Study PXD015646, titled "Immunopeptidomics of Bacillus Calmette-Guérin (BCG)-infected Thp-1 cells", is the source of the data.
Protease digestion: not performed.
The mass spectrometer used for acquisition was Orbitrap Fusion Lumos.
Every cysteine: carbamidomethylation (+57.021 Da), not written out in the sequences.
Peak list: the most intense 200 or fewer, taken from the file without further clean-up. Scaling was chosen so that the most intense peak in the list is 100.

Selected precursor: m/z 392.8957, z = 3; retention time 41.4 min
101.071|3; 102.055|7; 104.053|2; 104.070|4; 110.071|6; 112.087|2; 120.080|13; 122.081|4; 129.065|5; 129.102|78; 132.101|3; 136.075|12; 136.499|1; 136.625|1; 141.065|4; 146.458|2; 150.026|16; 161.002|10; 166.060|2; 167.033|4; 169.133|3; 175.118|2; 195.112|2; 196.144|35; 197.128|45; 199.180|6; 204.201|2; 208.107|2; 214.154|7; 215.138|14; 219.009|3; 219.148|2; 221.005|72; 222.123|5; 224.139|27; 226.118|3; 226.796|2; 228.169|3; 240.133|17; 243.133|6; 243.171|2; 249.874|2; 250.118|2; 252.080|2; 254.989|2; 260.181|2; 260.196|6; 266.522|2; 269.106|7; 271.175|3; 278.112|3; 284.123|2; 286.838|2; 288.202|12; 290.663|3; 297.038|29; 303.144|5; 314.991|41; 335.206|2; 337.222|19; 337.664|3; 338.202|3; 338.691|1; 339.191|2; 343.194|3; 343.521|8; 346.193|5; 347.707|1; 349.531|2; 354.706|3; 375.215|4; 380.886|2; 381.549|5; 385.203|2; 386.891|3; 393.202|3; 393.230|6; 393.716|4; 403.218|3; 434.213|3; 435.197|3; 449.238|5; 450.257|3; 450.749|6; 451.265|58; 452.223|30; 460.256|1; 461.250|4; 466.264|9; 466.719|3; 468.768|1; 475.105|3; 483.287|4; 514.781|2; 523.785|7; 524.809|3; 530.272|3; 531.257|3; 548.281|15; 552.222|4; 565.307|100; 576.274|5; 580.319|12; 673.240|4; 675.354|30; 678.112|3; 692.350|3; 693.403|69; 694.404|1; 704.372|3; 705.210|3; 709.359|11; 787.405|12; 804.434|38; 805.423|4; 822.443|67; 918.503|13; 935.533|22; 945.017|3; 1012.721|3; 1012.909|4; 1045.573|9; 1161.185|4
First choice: QLLEKNYRI
Reliability: near certain
Next best: none found
Mods: none
Formula: C53H89N15O15
Explained intensity: 44%
Bonds covered: 8 of 8
Protein match: Dimethyladenosine transferase (DIMT1, Q9UNQ2)
Order not fixed by the main ion series: none
Annotation: 101.071 [a1], 102.055 [imm E], 112.087 [imm R-17], 132.101 [y1], 136.075 [imm Y], 214.154 [a2], 215.138 [internal-LE-28], 224.139 [b2-18], 243.133 [internal-LE], 250.118 [internal-NY-28], 271.175 [y2-17], 278.112 [internal-NY], 288.202 [y2], 337.222 [b3-18], 338.202 [b3-17], 338.691 [y5-17^2+], 354.706 [b6-18^2+], 386.891 [precursor-18^3+], 434.213 [internal-NYR], 451.265 [y3], 466.264 [b4-18], 514.781 [b8-17^2+], 524.809 [y8^2+], 548.281 [y4-17], 565.307 [y4], 693.403 [y5], 694.404 [y5 13C], 804.434 [y6-18], 805.423 [y6-17], 822.443 [y6], 918.503 [y7-17], 935.533 [y7], 1045.573 [b8]